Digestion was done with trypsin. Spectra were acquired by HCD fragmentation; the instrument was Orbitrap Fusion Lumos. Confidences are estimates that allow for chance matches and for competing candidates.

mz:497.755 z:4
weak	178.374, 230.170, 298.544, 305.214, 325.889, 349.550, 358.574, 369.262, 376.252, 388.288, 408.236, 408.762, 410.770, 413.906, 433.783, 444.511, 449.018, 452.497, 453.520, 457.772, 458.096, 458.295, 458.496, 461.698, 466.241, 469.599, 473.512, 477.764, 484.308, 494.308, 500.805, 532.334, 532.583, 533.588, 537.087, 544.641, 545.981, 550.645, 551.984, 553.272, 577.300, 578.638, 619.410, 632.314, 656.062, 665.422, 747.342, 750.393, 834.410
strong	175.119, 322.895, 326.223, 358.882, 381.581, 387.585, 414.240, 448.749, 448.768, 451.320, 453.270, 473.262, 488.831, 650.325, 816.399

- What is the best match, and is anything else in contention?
  (tmtpro)-K(tmtpro)RT(ph)PS(ph)PSYQR 0.99

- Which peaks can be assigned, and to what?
  y1 175.12
b2+++ 298.54
whole tag 305.21
b3+++ 358.88
b1++ 369.26
y3 466.24
parent-H3PO4++++ 473.26
parent-H3PO4++++ iso1 473.51
b3-H3PO4++ 488.83
y4 553.27
y5-H2O 632.31
y5 650.33
y7-H3PO4 816.40
b8-H2O++ 834.41

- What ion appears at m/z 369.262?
  The signal at m/z 369.262 is annotated b1++: the first residue (K), charge 2+.

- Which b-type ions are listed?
  b1, b2 and b3.

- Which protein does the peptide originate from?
  Zinc finger CCCH domain-containing protein 13 (Zc3h13, E9Q784), residues 351 to 360.

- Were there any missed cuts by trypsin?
  Cleavage did not occur after K1 and R2; the total is 2.